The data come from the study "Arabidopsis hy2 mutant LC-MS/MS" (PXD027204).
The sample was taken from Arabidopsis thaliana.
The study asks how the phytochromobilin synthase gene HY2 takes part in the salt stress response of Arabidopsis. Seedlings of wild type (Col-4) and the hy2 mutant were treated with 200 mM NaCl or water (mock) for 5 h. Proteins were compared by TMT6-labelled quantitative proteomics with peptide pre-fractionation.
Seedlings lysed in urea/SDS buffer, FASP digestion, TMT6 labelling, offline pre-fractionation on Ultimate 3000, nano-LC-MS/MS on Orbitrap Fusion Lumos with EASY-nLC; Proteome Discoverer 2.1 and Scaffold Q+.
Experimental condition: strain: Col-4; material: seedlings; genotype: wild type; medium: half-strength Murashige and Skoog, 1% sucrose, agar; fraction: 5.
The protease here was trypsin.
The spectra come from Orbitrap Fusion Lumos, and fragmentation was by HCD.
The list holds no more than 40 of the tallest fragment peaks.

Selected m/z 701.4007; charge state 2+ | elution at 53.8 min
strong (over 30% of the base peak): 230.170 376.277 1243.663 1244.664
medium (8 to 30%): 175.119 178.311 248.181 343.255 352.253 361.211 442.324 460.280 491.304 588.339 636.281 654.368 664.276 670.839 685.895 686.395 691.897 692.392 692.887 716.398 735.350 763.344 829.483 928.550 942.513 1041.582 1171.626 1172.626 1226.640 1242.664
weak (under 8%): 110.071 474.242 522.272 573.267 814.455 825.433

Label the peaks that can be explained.
175.119,y1 +R
474.242,y5
686.395,y7 +LV
814.455,y8 +Q
942.513,y9 +Q
1041.582,y10 +V
361.211,b1 +(tmt)-M
460.280,b2 +V
588.339,b3 +Q
716.398,b4 +Q
829.483,b5 +L
928.550,b6 +V
692.392,prec-H2O^2
692.887,prec-NH3^2
230.170,cleaved tag

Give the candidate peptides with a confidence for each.
#1 (tmt)-MVQQLVGGANR [0.90]